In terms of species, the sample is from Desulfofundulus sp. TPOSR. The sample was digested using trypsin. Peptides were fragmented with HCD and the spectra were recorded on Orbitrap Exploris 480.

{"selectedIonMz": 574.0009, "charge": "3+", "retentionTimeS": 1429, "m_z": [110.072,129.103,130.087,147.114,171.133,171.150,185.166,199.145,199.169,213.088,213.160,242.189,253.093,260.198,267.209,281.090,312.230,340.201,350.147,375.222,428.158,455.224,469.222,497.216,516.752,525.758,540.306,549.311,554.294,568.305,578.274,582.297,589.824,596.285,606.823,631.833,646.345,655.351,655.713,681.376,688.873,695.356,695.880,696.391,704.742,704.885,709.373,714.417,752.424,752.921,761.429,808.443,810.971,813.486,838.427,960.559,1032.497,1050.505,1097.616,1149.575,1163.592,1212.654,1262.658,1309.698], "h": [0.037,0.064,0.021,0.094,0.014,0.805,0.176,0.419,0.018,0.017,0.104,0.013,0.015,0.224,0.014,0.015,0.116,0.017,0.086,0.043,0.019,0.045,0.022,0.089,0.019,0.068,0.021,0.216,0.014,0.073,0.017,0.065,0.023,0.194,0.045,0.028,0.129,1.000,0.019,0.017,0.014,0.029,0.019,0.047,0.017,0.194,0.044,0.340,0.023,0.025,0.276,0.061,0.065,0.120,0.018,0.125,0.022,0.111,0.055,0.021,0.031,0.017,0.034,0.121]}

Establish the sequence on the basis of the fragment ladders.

The precursor ion (m/z 574.0009, charge 3+) has a neutral mass of 1718.981 Da.

y series read C-terminus first; origin at water plus a proton (19.018):
y1 147.114: +128.096 = K
y2 260.198: +113.084 = L/I
y3 375.222: +115.024 = D
y ion 714.417: +339.195 = a gap of unknown composition
y ion 813.486: +99.069 = V
y ion 960.559: +147.073 = F
y ion 1097.616: +137.057 = H
y ion 1212.654: +115.038 = D
y ion 1309.698: +97.044 = P
Spacing between the final y ion and MH+: 410.29 = a gap of unknown composition

The b ions, taken from the N-terminus, build up from a proton (1.007):
b2 199.145: +198.138 = maybe V + V
b3 312.230: +113.085 = L/I

Joining the ladders at b 312.230 and y 1309.698: 99.07 = V

What the steps support is [gap 198.138]LVPDHFV[gap 339.195]DLK; they leave the rest open. L is written for L/I.

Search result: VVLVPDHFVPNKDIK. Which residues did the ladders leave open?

198.138 Da is VV, whose residues add up to 198.137.
339.195 Da is PNK, whose residues add up to 339.191.
Its calculated mass is 1718.972 Da, and the precursor gives 1718.981.

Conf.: high
Assignments: imm. H = 110.072 | y1-18 = 129.103 | y1-17 = 130.087 | y1 = 147.114 | a2 = 171.150 | internal VL-28 = 185.166 | b2 = 199.145 | internal PD = 213.088 | internal VL = 213.160 | y2-18 = 242.189 | internal DH = 253.093 | y2 = 260.198 | b3 = 312.230 | internal PNK = 340.201 | internal PDH = 350.147 | y3 = 375.222 | internal PNKD = 455.224 | internal PDHF = 497.216 | y9-18^2 = 540.306 | y9^2 = 549.311 | internal PDHFV = 596.285 | y10^2 = 606.823 | y11-18^2 = 646.345 | y11^2 = 655.351 | y12-18^2 = 695.880 | y12^2 = 704.885 | y6 = 714.417 | y13-18^2 = 752.424 | y13-17^2 = 752.921 | y13^2 = 761.429 | y7 = 813.486 | y8 = 960.559 | y9 = 1097.616 | y10 = 1212.654 | y11 = 1309.698